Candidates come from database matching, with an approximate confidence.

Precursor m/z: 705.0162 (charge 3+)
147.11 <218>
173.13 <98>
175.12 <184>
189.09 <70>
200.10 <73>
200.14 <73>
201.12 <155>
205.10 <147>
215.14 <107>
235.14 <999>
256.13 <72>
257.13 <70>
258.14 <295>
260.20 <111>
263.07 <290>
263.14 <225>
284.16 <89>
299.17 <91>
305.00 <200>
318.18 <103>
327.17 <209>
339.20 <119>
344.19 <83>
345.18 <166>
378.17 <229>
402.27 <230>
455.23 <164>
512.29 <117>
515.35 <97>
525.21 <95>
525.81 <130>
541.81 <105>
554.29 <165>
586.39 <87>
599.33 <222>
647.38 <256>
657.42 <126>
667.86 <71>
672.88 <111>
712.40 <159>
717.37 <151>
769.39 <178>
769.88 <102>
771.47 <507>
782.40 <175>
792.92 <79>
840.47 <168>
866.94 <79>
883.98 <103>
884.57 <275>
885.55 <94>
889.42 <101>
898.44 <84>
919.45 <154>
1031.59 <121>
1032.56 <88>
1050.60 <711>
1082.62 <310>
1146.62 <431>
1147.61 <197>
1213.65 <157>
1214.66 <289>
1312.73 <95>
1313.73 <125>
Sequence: FGIEEGLM[+15.9949]STIHAYTATQK (0.90)
Formula: C93H145N23O31S; Precursor mass error: +3.3 ppm; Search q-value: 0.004; Measured neutral mass: 2112.027 Da; Order not fixed by the main ion series: F1-G2, G6-T10, A13-Q18
Ions assigned:
258.14: y2-NH3
147.11: y1
769.39: y14^2+
782.40: y7
919.45: y8
205.10: b2
318.18: b3
889.42: y16-H2O^2+
1032.56: y9

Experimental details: The protease used was trypsin. Instrument: Q Exactive HF-X, HCD.